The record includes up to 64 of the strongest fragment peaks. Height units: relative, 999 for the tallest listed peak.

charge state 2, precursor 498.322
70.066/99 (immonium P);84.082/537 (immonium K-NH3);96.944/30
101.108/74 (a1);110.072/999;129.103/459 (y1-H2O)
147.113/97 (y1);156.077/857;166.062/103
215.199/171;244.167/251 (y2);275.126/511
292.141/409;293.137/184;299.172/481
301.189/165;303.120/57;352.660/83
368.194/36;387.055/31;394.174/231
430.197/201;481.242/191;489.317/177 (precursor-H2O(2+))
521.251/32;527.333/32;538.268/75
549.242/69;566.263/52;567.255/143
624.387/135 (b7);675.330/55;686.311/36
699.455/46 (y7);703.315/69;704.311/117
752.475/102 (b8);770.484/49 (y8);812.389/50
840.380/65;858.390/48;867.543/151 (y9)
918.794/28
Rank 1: KPAGAAKKPK (confident)
PTMs: none
Molecular formula: C45H82N14O11
Calculated monoisotopic mass: 994.6287 Da
Backbone bonds with an ion: 6 of 9
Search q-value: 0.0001
Precursor neutral mass: 994.629 Da
Stretches of unproven order: G4-K7

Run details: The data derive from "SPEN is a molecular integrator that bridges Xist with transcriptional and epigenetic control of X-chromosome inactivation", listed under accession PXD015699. Sample species: Mus musculus. Sample conditions: material: nuclear extract; extract: GFP-trap immunoprecipitate. The digesting enzyme was trypsin. Note that the data were acquired on Q Exactive HF-X with HCD fragmentation.